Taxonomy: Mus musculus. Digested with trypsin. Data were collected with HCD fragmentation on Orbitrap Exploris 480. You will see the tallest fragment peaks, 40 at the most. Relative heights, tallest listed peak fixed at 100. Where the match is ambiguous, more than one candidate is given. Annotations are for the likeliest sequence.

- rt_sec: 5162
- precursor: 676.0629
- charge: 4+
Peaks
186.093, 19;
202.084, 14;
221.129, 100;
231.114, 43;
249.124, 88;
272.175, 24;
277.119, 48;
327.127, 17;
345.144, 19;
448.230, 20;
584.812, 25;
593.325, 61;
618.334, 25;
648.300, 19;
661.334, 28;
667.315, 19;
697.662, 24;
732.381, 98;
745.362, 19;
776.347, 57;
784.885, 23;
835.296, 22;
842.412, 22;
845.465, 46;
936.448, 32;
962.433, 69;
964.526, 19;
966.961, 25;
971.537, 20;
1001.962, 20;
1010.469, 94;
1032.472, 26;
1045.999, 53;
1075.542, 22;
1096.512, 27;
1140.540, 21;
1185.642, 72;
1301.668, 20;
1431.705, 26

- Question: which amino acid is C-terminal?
  Arginine, symbol R.

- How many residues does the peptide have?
  It has 24 residues.

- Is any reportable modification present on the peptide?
  No modifications to list.

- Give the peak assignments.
  221.129 = a2, 732.381 = y6, 1010.469 = y17++, 249.124 = b2, 1185.642 = y10, 593.325 = y10++, 1045.999 = y18++, 845.465 = y7, 231.114 = b2-H2O, 1096.512 = y19++, 1431.705 = y12, 966.961 = y16++, 618.334 = y5, 584.812 = y10-NH3++, 697.662 = y18+++, 784.885 = y13++, 448.230 = y3, 1001.962 = y17-NH3++

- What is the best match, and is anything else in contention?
  FTSSSTASSYNHMDPDKLNGLWSR, 0.99

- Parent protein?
  Torsin-1A-interacting protein 1 (Tor1aip1, Q921T2), residues 552 to 575.

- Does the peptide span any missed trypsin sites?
  1 (after K17).